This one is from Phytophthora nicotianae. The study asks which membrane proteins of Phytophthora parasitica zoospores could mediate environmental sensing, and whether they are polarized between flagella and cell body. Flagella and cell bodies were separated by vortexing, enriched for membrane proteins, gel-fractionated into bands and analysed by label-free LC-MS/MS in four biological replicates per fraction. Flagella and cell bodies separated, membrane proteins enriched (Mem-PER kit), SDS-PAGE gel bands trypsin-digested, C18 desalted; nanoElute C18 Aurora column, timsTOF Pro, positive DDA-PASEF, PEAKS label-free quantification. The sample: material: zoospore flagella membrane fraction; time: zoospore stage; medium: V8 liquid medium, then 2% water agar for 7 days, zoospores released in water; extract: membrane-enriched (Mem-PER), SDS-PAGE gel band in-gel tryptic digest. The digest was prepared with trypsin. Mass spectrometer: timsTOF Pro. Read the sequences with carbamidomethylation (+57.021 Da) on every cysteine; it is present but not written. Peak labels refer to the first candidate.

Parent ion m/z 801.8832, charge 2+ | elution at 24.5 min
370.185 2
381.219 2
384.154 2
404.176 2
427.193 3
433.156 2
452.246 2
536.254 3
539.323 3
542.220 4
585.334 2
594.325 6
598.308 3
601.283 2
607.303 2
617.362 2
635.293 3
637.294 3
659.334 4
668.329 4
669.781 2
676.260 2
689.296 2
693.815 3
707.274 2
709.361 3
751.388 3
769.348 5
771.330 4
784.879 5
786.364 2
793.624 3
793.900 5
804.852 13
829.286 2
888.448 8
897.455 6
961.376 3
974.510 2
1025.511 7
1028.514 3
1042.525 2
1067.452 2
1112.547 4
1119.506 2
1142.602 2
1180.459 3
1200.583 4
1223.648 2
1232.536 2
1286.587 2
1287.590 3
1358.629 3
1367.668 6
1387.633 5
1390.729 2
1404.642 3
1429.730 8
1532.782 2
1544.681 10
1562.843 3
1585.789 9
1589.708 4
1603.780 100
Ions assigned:
536.254 → y(4)
637.294 → y(5) +T
897.455 → y(7) +FL
1025.511 → y(9) +GA
1112.547 → y(10) +S
1286.587 → y(12) +SS
404.176 → b(5)
635.293 → y(12)-NH3^2
1287.590 → y(12)+i
Call: SSAASSSGAFLTMETR - 80%
Measured neutral mass: 1601.752 Da